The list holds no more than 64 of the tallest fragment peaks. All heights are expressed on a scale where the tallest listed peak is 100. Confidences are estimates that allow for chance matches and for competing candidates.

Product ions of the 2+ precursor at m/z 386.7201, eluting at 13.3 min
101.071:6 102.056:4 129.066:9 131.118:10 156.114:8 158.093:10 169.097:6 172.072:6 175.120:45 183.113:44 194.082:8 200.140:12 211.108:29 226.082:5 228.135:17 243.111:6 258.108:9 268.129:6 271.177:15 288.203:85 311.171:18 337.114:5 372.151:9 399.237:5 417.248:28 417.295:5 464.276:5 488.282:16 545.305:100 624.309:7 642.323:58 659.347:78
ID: LNGAEIR - 0.50; INGAEIR - 0.50
Observed mass: 771.426 Da
Fragment ions, assuming the first:
101.071 6 internal GA-CO
102.056 4 E immonium
129.066 9 internal GA
131.118 10 ?
156.114 8 ?
158.093 10 y1-NH3
169.097 6 ?
172.072 6 internal NG
175.120 45 y1
183.113 44 ?
194.082 8 ?
200.140 12 a2
211.108 29 b2-NH3
226.082 5 ?
228.135 17 b2
243.111 6 internal NGA
258.108 9 internal GAE
268.129 6 b3-NH3
271.177 15 y2-NH3
288.203 85 y2
311.171 18 ?
337.114 5 ?
372.151 9 internal NGAE
399.237 5 y3-H2O
417.248 28 y3
417.295 5 ?
464.276 5 ?
488.282 16 y4
545.305 100 y5
624.309 7 ?
642.323 58 y6-NH3
659.347 78 y6

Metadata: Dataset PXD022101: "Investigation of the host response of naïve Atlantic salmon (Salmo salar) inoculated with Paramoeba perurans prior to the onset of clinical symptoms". The sample was obtained from Salmo salar. Recorded for this sample: material: blood serum. The enzyme used for digestion was trypsin. Acquired on Q Exactive with HCD.